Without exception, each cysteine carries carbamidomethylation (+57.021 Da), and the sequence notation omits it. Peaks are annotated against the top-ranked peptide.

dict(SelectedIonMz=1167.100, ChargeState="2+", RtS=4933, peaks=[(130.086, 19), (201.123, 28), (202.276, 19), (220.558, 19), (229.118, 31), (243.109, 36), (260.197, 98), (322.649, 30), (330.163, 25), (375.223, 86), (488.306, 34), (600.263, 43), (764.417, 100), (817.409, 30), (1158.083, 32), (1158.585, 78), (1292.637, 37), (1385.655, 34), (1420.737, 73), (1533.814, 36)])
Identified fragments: y1-NH3 = 130.086 | a2 = 201.123 | b2 = 229.118 | int. NQ = 243.109 | y2 = 260.197 | a3 = 330.163 | y3 = 375.223 | y4 = 488.306 | b5 = 600.263 | y6 = 764.417 | prec-H2O^2+ = 1158.083 | prec-NH3^2+ = 1158.585 | y11 = 1292.637 | b12 = 1385.655 | y12 = 1420.737 | y13 = 1533.814
Putative IDs:
1) DIENQTVLKDNDAIFEIDIK [99%]
Bond coverage: 10 of 19
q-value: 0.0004
Species: Mus musculus

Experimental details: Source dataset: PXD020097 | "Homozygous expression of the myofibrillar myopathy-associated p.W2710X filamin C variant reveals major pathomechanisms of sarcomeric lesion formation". The origin of the sample is Mus musculus. The digest was prepared with trypsin. Spectra were acquired on Q Exactive.